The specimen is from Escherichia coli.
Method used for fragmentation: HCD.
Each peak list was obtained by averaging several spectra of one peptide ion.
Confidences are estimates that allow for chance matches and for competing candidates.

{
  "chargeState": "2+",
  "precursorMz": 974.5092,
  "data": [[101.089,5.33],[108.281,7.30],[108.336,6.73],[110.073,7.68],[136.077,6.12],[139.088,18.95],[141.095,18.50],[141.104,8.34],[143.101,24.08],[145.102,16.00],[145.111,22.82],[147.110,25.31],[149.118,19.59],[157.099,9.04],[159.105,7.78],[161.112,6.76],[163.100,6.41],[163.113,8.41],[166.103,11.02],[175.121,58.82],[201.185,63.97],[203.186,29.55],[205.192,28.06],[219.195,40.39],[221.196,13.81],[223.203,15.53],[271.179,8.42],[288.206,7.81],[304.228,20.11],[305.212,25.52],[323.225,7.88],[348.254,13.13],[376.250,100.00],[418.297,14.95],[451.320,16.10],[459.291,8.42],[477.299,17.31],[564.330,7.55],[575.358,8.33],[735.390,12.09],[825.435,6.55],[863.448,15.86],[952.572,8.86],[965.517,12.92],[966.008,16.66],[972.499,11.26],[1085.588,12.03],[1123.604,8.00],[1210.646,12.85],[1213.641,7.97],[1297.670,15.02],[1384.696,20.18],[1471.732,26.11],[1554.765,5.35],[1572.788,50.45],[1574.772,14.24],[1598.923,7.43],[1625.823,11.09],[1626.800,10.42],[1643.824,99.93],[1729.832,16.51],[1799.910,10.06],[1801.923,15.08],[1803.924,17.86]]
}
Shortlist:
- [iTRAQ8plex]-ATSSSSFLQC[Carbamidomethyl]SSIIR: very high
Mods: an iTRAQ 8-plex tag on the N-terminus and carbamidomethylation on C10
Intensity explained: 50%
Bonds covered: 12 of 14
From protein: Oxygen-insensitive NADPH nitroreductase (nfsA, P17117)
Position in protein: 36-50
Protein's organism: Escherichia coli
Order not fixed by the main ion series: S11-I13
Peak annotations:
175.121: y1
271.179: y2-NH3
288.206: y2
305.212: tag ion
348.254: a1
376.250: b1
459.291: b2-H2O
477.299: b2
564.330: b3
575.358: y5
735.390: y6
825.435: b6
863.448: y7
965.517: p-H2O++
966.008: p-NH3++
972.499: b7
1085.588: b8
1123.604: y9
1210.646: y10
1213.641: b9
1297.670: y11
1384.696: y12
1471.732: y13
1554.765: y14-H2O
1572.788: y14
1643.824: b13-NH3